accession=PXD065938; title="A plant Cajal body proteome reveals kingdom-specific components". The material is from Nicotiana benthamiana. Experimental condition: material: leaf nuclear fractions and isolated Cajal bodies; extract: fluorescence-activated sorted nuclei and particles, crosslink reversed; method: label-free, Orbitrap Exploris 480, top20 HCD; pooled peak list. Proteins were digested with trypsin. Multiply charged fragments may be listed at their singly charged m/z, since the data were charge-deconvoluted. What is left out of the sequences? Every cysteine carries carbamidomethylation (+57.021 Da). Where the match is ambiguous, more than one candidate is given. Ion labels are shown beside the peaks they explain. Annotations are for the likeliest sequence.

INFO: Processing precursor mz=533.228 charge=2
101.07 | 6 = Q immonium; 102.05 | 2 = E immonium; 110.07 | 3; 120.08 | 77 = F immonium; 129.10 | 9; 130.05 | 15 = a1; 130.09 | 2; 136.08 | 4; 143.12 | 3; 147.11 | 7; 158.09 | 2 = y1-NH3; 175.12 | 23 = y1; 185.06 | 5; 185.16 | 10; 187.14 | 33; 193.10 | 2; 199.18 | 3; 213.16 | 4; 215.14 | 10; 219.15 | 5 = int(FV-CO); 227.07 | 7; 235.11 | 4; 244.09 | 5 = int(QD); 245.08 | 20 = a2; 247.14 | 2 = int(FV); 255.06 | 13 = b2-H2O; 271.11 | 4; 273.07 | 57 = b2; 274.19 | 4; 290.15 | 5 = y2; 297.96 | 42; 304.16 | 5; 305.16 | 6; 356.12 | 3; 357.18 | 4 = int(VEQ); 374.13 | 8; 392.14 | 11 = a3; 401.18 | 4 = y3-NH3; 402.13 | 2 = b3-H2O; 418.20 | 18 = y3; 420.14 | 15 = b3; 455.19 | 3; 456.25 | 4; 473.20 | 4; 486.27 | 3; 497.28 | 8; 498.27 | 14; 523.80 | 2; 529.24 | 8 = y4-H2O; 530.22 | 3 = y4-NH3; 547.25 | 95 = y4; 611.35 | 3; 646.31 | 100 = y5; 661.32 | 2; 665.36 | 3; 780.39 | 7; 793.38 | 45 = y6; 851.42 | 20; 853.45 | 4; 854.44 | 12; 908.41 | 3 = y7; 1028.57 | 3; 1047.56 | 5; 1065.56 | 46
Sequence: [Acetyl]-DDFVEQDR
Estimated confidence: 80%